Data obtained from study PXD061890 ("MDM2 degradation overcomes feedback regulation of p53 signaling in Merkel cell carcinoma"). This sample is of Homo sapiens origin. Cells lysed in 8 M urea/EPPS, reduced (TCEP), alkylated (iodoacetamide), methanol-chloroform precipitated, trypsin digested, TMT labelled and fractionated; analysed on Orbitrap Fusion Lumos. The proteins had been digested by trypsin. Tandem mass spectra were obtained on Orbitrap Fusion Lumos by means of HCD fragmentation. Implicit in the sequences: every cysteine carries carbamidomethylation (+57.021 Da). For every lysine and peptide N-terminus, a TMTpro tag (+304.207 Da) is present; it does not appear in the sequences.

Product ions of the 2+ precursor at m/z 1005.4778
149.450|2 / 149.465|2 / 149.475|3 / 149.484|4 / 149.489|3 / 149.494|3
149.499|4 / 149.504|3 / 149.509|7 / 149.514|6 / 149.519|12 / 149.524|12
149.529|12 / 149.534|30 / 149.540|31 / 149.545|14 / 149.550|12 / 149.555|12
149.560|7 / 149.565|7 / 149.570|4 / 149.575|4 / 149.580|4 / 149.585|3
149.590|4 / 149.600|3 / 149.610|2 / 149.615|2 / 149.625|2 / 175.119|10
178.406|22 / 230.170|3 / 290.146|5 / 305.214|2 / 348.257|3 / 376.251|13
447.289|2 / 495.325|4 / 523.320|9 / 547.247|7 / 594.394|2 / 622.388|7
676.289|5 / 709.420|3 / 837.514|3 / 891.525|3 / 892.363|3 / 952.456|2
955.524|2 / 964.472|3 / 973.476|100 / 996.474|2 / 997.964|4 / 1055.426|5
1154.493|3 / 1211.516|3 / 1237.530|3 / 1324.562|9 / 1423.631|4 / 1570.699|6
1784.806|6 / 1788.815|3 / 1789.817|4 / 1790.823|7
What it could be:
  AFVSM(ox)VYSEEGAEDR (confident, 99%)
Modified residues: oxidation on M5
Molecular formula: C80[13C]7H133N19[15N]2O31S
Calculated mass: 2008.9373 Da
Intensity explained: 43%
Protein's organism: Homo sapiens
Labelled peaks:
| m/z | ion |
|---|---|
| 175.119 | y1 |
| 290.146 | y2 |
| 305.214 | cleaved tag |
| 348.257 | a1 |
| 376.251 | b1 |
| 495.325 | a2 |
| 523.320 | b2 |
| 547.247 | y5 |
| 594.394 | a3 |
| 622.388 | b3 |
| 676.289 | y6 |
| 709.420 | b4 |
| 891.525 | b6-CH4SO |
| 892.363 | y8 |
| 955.524 | b6 |
| 973.476 | parent-CH4SO++ |
| 996.474 | parent-H2O++ |
| 1055.426 | y9 |
| 1154.493 | y10 |
| 1237.530 | y11-CH4SO |
| 1324.562 | y12-CH4SO |
| 1423.631 | y13-CH4SO |
| 1570.699 | y14-CH4SO |